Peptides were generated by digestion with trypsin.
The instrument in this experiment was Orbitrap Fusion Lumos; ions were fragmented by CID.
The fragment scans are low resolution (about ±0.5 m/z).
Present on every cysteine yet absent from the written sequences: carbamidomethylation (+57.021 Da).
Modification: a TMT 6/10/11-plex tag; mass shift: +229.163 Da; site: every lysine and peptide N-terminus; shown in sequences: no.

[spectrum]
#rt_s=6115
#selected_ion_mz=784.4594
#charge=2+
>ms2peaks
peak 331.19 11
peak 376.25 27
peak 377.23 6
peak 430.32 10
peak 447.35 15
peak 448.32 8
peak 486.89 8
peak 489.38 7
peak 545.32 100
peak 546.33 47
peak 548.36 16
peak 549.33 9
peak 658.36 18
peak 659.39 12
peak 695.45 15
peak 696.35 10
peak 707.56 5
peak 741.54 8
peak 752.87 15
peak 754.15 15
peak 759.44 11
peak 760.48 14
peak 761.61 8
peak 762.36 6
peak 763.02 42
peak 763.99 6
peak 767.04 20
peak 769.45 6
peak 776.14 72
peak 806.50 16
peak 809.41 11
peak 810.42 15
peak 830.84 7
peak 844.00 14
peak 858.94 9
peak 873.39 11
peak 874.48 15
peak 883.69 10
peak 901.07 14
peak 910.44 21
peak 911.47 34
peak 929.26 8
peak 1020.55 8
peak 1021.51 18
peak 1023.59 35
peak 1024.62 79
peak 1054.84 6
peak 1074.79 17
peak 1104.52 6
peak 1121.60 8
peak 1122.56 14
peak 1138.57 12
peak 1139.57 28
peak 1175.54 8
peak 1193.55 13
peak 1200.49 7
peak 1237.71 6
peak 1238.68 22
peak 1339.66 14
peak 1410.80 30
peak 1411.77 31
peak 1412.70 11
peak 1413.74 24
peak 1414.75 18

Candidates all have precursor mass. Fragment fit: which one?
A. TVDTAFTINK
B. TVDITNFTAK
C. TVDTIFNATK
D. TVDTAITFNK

The answer is B.

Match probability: 0.99
What each peak is:
331.19 b1
376.25 y1
377.23 y1 M+1
430.32 b2
447.35 y2
545.32 b3
546.33 b3 M+1
548.36 y3
658.36 b4
695.45 y4
741.54 b5-H2O
759.44 b5
809.41 y5
873.39 b6
910.44 y6
1020.55 b7
1023.59 y7
1104.52 b8-NH3
1138.57 y8
1175.54 b9-NH3
1237.71 y9